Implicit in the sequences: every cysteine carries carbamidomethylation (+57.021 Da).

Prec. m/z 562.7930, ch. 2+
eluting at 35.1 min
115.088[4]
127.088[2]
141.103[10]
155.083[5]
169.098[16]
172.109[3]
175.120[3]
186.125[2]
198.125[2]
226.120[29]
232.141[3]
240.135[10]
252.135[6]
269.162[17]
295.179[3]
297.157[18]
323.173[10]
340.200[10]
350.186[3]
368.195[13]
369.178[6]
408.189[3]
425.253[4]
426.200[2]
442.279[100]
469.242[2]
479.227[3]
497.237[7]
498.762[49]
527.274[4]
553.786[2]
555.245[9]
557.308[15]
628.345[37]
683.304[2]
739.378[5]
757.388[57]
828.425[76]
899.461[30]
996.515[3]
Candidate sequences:
1. AGPAAEADPLGR | 99%
Molecular formula: C47H77N15O17
Backbone bonds with an ion: 10 of 11
Protein match: E3 ubiquitin-protein ligase RNF114 (RNF114, Q9Y508)
Precursor neutral mass: 1123.571 Da
Order not shown by the fragments: P9-L10
Identified fragments:
int GP-CO	127.088
int PA-CO	141.103
int GP	155.083
int PA	169.098
y1	175.120
a3	198.125
b3	226.120
y2	232.141
int PAA	240.135
a4	269.162
b4	297.157
a5	340.200
b5-H2O	350.186
b5	368.195
int PAAE	369.178
y4-NH3	425.253
y4	442.279
a6	469.242
b6-H2O	479.227
b6	497.237
y10++	498.762
y11++	527.274
prec-H2O++	553.786
int PAAEAD	555.245
y5	557.308
y6	628.345
b8	683.304
y7-H2O	739.378
y7	757.388
y8	828.425
y9	899.461
y10	996.515

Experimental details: Species: Homo sapiens. Fragmented by HCD.